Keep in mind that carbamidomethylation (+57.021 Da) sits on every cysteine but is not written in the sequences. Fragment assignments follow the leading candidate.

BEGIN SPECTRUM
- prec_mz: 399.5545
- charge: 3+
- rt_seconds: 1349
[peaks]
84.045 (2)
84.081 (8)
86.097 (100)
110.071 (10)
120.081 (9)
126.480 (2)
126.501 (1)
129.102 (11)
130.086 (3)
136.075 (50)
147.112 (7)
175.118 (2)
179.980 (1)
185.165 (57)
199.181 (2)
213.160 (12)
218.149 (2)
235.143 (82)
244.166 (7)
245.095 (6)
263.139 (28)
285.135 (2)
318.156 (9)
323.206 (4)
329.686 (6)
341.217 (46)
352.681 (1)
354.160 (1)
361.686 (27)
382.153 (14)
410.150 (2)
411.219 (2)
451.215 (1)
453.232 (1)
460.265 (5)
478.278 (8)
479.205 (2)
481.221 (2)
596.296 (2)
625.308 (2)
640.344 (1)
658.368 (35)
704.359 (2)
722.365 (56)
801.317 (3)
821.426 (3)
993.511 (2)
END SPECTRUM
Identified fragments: K-NH3 immonium at 84.081, L/I immonium at 86.097, H immonium at 110.071, y1-H2O at 129.102, y1-NH3 at 130.086, Y immonium at 136.075, y1 at 147.112, a2 at 185.165, b2 at 213.160, internal VY-CO at 235.143, y2 at 244.166, internal PM(+15.99) at 245.095, internal VY at 263.139, y3-H2O at 323.206, y6-CH4SO²⁺ at 329.686, y3 at 341.217, y6²⁺ at 361.686, internal PM(+15.99)H at 382.153, y7²⁺ at 411.219, y4-H2O at 460.265, y4 at 478.278, internal PM(+15.99)HP at 479.205, internal VPM(+15.99)H at 481.221, y5 at 625.308, y6-CH4SO at 658.368, y6 at 722.365, y7 at 821.426
Ranking:
- IVYVPM(+15.99)HPPK: high, 99%
Theoretical neutral mass: 1195.6424 Da
Error: -0.6 ppm
Intensity explained: 92%
Backbone bonds with an ion: 8 of 9
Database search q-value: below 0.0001
Species: Sordaria macrospora
Precursor neutral mass: 1195.642 Da

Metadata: Sample origin: Sordaria macrospora. Protease: trypsin.